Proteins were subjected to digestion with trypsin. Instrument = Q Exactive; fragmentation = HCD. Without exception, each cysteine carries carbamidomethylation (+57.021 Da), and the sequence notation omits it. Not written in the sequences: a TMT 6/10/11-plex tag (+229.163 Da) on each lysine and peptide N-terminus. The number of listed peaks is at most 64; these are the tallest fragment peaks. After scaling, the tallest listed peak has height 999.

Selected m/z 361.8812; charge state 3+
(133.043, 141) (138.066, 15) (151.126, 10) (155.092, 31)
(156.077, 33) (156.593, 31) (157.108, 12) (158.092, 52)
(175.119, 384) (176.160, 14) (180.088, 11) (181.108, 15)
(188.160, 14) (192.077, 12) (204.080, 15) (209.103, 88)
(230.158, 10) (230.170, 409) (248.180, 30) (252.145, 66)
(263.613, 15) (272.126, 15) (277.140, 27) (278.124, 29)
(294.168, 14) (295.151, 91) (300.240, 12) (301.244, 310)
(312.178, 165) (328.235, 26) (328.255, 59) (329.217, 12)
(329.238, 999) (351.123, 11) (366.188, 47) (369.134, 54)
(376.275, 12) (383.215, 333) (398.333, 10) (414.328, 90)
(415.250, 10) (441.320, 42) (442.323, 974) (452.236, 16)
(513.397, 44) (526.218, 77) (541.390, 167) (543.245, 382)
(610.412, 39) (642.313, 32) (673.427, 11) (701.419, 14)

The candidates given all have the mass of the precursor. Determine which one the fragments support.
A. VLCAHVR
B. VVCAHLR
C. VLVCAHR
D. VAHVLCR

VLVCAHR (C). Compare the matched b and y ions: 4 for A, 2 for B, 11 for C and 2 for D.

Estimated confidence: near certain
Explained peaks: y1 = 175.119; y2 = 312.178; y2 2+ = 156.593; y3 = 383.215; y4 = 543.245; y4 2+ = 272.126; y5 = 642.313; b1 = 329.238; b2 = 442.323; b3 = 541.390; b4 = 701.419; y1-H2O = 157.108; y1-NH3 = 158.092; y2-H2O = 294.168; y2-NH3 = 295.151; y3-NH3 = 366.188; y4-NH3 = 526.218; y4-NH3 2+ = 263.613; a1 = 301.244; a2 = 414.328; a3 = 513.397; a4 = 673.427; AH-CO internal = 181.108; AH internal = 209.103; CAH internal = 369.134; immonium C(cam) = 133.043; tag ion = 230.170